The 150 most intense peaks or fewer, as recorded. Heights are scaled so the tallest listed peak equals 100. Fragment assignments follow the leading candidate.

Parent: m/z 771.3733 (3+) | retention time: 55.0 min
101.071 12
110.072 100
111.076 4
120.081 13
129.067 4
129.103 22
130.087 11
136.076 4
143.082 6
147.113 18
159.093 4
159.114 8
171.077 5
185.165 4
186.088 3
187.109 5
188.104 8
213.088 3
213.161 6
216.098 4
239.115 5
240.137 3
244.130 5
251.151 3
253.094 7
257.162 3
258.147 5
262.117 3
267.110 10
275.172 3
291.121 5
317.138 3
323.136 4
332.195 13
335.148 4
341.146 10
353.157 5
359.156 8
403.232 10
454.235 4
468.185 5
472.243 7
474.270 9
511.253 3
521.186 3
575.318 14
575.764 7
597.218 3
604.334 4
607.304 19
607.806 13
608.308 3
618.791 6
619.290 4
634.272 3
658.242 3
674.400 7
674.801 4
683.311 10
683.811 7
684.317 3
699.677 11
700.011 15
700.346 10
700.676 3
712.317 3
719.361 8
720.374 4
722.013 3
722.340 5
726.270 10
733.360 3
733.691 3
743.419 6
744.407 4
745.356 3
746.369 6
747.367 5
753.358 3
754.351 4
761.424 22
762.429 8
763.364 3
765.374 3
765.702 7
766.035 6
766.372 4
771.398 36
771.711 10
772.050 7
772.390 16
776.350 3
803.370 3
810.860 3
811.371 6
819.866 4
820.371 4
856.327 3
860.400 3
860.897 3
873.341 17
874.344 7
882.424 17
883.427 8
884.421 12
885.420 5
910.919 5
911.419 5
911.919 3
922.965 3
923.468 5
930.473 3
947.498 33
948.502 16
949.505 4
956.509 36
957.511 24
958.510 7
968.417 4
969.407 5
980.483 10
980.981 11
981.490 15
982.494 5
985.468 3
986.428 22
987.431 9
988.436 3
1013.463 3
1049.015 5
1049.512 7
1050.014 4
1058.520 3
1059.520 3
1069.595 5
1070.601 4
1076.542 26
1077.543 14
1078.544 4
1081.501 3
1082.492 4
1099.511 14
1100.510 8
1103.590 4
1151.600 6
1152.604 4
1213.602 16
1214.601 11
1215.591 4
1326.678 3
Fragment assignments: Q immonium (101.071) | H immonium (110.072) | H immonium isotope (111.076) | F immonium (120.081) | int. AG (129.067) | y1-H2O (129.103) | y1-NH3 (130.087) | int. AA (143.082) | y1 (147.113) | W immonium (159.093) | int. SV-CO (159.114) | int. GQ (186.088) | int. SV (187.109) | a2 (188.104) | b2 (216.098) | int. TH (239.115) | int. TAA (244.130) | int. IH (251.151) | int. HD (253.094) | y2-H2O (257.162) | y2-NH3 (258.147) | int. HE (267.110) | y2 (275.172) | y3 (332.195) | b3-H2O (335.148) | b3 (353.157) | y4 (403.232) | b4 (468.185) | y5 (474.270) | y6 (575.318) | y11 2+ (607.304) | y11 2+ isotope (607.806) | y11 2+ 2nd isotope (608.308) | b10 2+ (618.791) | b10 2+ isotope (619.290) | b11-NH3 2+ (674.801) | b11 2+ (683.311) | b11 2+ isotope (683.811) | b11 2+ 2nd isotope (684.317) | y18 3+ (699.677) | y18 3+ isotope (700.011) | y18 3+ 2nd isotope (700.346) | y18 3+ 3rd isotope (700.676) | b6 (726.270) | y19 3+ (733.360) | y19 3+ isotope (733.691) | y8 (761.424) | y8 isotope (762.429) | precursor-H2O 3+ (765.374) | precursor-NH3 3+ (765.702) | precursor-NH3 3+ isotope (766.035) | precursor-NH3 3+ 2nd isotope (766.372) | b12 2+ (776.350) | b13-H2O 2+ (810.860) | b13 2+ (819.866) | b13 2+ isotope (820.371) | b14-H2O 2+ (860.400) | b14-H2O 2+ isotope (860.897) | b7 (873.341) | b7 isotope (874.344) | b15-H2O 2+ (910.919) | b15-H2O 2+ isotope (911.419) | b15-H2O 2+ 2nd isotope (911.919) | y16 2+ (922.965) | y16 2+ isotope (923.468) | y9-NH3 (930.473) | y9 (947.498) | y9 isotope (948.502) | y9 2nd isotope (949.505) | b8-H2O (968.417) | b8-NH3 (969.407) | y17 2+ (980.483) | y17 2+ isotope (980.981) | y17 2+ 2nd isotope (981.490) | b8 (986.428) | b8 isotope (987.431) | b8 2nd isotope (988.436) | y18 2+ (1049.015) | y18 2+ isotope (1049.512) | y18 2+ 2nd isotope (1050.014) | y10-NH3 (1059.520) | y10 (1076.542) | y10 isotope (1077.543) | y10 2nd isotope (1078.544) | b9-H2O (1081.501) | b9-NH3 (1082.492) | b9 (1099.511) | b9 isotope (1100.510) | y11 (1213.602) | y11 isotope (1214.601) | y12 (1326.678)
Putative peptide: NTHDEEFLIHEWSVTAAGQK
Match probability: 0.99
Share of listed intensity explained: 68%
Protein: Cytochrome c oxidase assembly factor 1 (COA1, P40452)
Protein positions: 166-185
Species: Saccharomyces cerevisiae
Measured neutral mass: 2311.098 Da

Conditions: organism=Saccharomyces cerevisiae. The sample: material: mitochondria; genotype: fmp40 deletion; method: Orbitrap Exploris 480, DDA positive mode. The digesting enzyme was trypsin. The method of fragmentation was HCD.